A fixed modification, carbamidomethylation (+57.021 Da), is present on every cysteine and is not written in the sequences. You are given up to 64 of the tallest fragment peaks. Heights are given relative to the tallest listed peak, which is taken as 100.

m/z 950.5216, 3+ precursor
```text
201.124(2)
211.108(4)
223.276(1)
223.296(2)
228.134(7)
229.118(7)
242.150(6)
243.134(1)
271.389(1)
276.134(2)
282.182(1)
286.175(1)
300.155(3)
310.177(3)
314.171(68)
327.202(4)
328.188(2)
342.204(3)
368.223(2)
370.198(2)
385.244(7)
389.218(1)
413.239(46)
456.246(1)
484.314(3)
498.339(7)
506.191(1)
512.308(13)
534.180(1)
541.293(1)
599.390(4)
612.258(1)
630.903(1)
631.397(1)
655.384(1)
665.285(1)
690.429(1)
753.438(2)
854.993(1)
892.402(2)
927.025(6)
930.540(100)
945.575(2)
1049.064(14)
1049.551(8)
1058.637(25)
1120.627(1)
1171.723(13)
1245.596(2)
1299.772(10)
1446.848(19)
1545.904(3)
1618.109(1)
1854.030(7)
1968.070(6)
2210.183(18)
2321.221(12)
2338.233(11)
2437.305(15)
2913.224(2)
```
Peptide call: AIEVVQLEDGSYVFQLKPAYTPLIR (near certain, 99%)
PTMs: none; Molecular formula: C133H209N31O38; Share of listed intensity explained: 90%; Bond coverage: 16 of 24; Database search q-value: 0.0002; Measured neutral mass: 2848.543 Da; Residues the ladder does not order: A1-E3, G10-S11, P18-Y20, P22-R25
Ions assigned:
y4	498.339
y5	599.390
y8	930.540
y9	1058.637
y10	1171.723
y11	1299.772
y12	1446.848
y13	1545.904
y14^2	854.993
y16^2	927.025
y17	1968.070
y18^2	1049.064
y19	2210.183
y20	2338.233
y21	2437.305
b3	314.171
b4	413.239
b5	512.308
b7	753.438
y20-17	2321.221
a3	286.175
a4	385.244
a5	484.314
internal-EV-28	201.124
internal-EV-18	211.108
internal-VQ	228.134
internal-EV	229.118
internal-QL	242.150
internal-IE	243.134
internal-FQ	276.134
internal-EVV-18	310.177
internal-VVQ	327.202
internal-EVV	328.188
internal-IEV	342.204
internal-FQL	389.218
internal-EVVQ	456.246

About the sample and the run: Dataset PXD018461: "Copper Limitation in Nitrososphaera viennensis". Taxon: Nitrososphaera viennensis EN76. Protein digestion was performed with trypsin. Instrument used: Q Exactive Plus. Where isotope peaks gave a fragment's charge, it was converted to its singly charged m/z.